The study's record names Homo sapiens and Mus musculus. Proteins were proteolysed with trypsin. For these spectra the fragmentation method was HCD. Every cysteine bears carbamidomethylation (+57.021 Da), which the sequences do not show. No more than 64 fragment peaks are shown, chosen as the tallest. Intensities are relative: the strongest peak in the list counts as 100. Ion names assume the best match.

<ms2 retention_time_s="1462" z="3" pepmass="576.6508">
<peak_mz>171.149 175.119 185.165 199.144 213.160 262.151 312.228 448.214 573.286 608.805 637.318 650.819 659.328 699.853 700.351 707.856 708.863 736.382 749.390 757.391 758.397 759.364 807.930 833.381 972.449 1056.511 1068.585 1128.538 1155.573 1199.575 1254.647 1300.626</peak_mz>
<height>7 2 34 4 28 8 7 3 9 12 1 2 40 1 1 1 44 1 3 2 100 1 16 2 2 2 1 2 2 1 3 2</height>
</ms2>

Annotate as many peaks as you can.
175.119 [y1] | 262.151 [y2] | 448.214 [y4] | 833.381 [y7] | 573.286 [y10(2+)] | 608.805 [y11(2+)] | 659.328 [y12(2+)] | 708.863 [y13(2+)] | 758.397 [y14(2+)] | 807.930 [y15(2+)] | 213.160 [b2] | 312.228 [b3] | 972.449 [y8-NH3] | 1128.538 [y10-NH3] | 1199.575 [y11-NH3] | 1300.626 [y12-NH3] | 650.819 [y12-NH3(2+)] | 699.853 [y13-H2O(2+)] | 700.351 [y13-NH3(2+)] | 749.390 [y14-H2O(2+)] | 185.165 [a2] | 171.149 [int. VV-CO] | 199.144 [int. VV]

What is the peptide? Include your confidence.
IVVVTAGVRQQEGESR
Match probability: 0.99
Also possible: none in contention

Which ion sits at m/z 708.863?
The peak at m/z 708.863 comes from y13(2+), that is, the last 13 residues (VTAGVRQQEGESR), charge 2+.

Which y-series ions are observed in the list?
y1, y2, y4, y7, y10, y11, y12, y13, y14 and y15.

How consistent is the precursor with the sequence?
Compared with the calculated m/z (576.6515), the error amounts to -1.2 ppm.